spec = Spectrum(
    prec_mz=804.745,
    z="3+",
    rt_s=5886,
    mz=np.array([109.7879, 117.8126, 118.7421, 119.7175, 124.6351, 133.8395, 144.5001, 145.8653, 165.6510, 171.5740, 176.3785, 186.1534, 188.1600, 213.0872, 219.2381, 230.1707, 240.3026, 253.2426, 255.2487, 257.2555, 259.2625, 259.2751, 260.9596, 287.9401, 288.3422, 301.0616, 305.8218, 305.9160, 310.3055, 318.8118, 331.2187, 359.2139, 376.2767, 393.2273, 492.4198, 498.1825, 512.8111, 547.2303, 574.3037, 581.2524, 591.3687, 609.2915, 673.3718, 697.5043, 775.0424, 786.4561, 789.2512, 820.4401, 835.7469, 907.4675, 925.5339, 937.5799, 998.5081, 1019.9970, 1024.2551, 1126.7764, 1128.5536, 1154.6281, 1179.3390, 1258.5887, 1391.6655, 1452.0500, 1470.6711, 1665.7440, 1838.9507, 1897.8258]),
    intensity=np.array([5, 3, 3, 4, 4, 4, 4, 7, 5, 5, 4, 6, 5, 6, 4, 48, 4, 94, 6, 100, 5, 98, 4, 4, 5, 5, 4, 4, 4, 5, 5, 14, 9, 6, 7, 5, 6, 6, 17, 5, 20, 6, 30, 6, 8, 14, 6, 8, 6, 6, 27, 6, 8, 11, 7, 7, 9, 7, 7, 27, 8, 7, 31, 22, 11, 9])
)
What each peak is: y1 376.2767 | y3 591.3687 | y6 820.4401 | y7 907.4675 | y10 1258.5887 | y12 1470.6711 | y15 1838.9507 | b1 359.2139 | b4 574.3037 | b5 673.3718 | b6 786.4561 | b9 1154.6281 | b7-NH3 925.5339 | a1 331.2187 | intact tag 230.1707
Sequence: (tmt)-EGSAVLRPDMGYSGGDSQK(tmt)
Conf.: 99%
Modifications: a TMT 6/10/11-plex tag on the N-terminus and a TMT 6/10/11-plex tag on K19; Molecular formula: C96[13C]8H168N26[15N]2O35S; Explained intensity: 32%; Neutral mass: 2411.213 Da

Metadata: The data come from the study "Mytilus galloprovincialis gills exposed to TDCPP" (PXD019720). Sample source (organism): Mytilus galloprovincialis. Recorded for this sample: run type: fraction series; material: gills; mixed conditions: control, solvent control (acetone) and TDCPP 10 µg/L at 7 and 28 days; extract: high pH reversed-phase peptide fraction; fraction: fraction 4. Digestion enzyme: trypsin. The spectra were recorded on LTQ Orbitrap Elite.